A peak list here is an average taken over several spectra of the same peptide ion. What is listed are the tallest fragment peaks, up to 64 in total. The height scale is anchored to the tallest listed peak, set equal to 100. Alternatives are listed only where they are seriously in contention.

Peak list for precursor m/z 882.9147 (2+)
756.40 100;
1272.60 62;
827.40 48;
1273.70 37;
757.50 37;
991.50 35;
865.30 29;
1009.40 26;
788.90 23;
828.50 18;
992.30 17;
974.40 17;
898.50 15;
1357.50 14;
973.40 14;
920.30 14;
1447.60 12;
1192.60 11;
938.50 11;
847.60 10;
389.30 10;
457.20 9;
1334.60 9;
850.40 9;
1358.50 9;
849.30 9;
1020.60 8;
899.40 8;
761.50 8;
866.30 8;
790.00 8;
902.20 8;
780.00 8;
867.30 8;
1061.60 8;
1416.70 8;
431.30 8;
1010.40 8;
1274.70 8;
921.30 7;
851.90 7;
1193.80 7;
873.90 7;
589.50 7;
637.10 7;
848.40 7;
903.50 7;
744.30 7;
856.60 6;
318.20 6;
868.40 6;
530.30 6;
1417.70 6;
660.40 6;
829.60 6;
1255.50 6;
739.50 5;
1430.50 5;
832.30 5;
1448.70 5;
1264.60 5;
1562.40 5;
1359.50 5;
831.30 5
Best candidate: TSC[Carbamidomethyl]GSPNYAAPEVINGK
Estimated confidence: 0.99
PTMs: carbamidomethylation on C3
Chemical formula: C74H117N21O27S
Explained intensity: 64%
Cleavages seen: 11 of 16
Source protein: SNF1-like protein kinase ssp2 (ssp2, O74536)
Protein positions: 189-205
Stretches of unproven order: G4-S5, P6-N7, P11-E12, N15-K17
Annotation:
ion	m/z
y(7)	756.40
y(12)	1272.60
y(8)	827.40
y(12) isotope	1273.70
y(7) isotope	757.50
b(10)-H2O	991.50
b(10)	1009.40
y(15) 2+	788.90
y(8) isotope	828.50
y(9)	898.50
b(9)-H2O	920.30
b(14)	1447.60
b(9)	938.50
b(13)	1334.60
b(8)-H2O	849.30
y(9) isotope	899.40
y(15)-H2O 2+	780.00
b(8)	867.30
y(10)	1061.60
y(14)	1416.70
y(4)	431.30
b(10) isotope	1010.40
p-H2O 2+	873.90
y(3)	318.20
y(5)	530.30
y(14) isotope	1417.70
y(7)-NH3	739.50
y(16) 2+	832.30
b(14) isotope	1448.70

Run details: This sample is of Schizosaccharomyces pombe origin. Which fragmentation method? CID. The fragment scans are low resolution (about ±0.5 m/z).